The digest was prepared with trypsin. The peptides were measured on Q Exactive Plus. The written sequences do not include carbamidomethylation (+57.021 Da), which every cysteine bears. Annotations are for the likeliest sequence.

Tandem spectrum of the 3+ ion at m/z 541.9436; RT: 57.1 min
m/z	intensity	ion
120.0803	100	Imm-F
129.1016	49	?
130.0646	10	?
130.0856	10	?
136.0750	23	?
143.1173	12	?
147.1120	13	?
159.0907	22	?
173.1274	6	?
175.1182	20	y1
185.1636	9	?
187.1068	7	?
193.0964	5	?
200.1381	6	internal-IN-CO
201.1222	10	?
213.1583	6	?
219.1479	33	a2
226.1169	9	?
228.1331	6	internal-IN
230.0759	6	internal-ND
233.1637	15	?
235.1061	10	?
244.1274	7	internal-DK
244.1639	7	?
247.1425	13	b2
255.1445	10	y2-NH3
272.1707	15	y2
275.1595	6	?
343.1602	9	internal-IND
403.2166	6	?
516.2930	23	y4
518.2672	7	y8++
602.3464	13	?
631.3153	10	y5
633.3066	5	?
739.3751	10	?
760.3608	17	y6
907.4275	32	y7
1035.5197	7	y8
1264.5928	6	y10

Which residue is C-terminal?
Arginine, R.

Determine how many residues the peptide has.
Residue count: 13.

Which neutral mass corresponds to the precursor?
1622.809 Da = 3 × (m/z − 1.00728).

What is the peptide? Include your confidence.
VFINDKFEDLMPR [0.99]